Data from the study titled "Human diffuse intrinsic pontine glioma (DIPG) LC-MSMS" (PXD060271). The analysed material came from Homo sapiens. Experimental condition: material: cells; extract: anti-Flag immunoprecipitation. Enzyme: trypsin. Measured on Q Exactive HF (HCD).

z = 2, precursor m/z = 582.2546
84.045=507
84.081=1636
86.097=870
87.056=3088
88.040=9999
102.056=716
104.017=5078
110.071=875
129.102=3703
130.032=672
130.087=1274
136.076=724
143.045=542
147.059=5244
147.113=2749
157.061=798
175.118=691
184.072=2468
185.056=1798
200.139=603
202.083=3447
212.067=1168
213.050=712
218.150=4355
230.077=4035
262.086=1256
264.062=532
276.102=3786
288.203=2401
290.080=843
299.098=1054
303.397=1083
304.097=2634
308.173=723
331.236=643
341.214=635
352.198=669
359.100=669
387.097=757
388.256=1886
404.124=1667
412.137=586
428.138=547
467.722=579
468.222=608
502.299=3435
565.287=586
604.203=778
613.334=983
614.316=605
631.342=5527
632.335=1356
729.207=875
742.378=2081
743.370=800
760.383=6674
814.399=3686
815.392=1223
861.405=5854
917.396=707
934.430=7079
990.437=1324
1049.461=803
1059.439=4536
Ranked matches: {"NDC(pam)EENGLAK": "90%"}
Modified residues: propionamide on C3
Monoisotopic mass: 1162.4925 Da
Precursor mass error: +1.9 ppm
Bond coverage: 9 of 9
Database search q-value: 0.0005
From protein: 17S U2 SnRNP complex component HTATSF1 (HTATSF1, O43719)
Residues: 510-519
Species: Homo sapiens
Order not fixed by the main ion series: none
Fragment matches:
E-H2O immonium: 84.045
K-NH3 immonium: 84.081
L/I immonium: 86.097
a1+: 87.056
D immonium: 88.040
E immonium: 102.056
y1-H2O+: 129.102
y1-NH3+: 130.087
y1+: 147.113
y2-H2O+: 200.139
a2+: 202.083
b2-H2O+: 212.067
b2-NH3+: 213.050
y2+: 218.150
b2+: 230.077
int DC(pam)-CO: 262.086
int C(pam)E-CO: 276.102
int DC(pam): 290.080
int C(pam)E: 304.097
y3+: 331.236
b3-NH3+: 387.097
y4+: 388.256
b3+: 404.124
y8++: 467.722
y8++ 13C: 468.222
y5+: 502.299
y6-H2O+: 613.334
y6-NH3+: 614.316
y6+: 631.342
y7-H2O+: 742.378
y7+: 760.383
y8-NH3+: 917.396
y8+: 934.430
y9+: 1049.461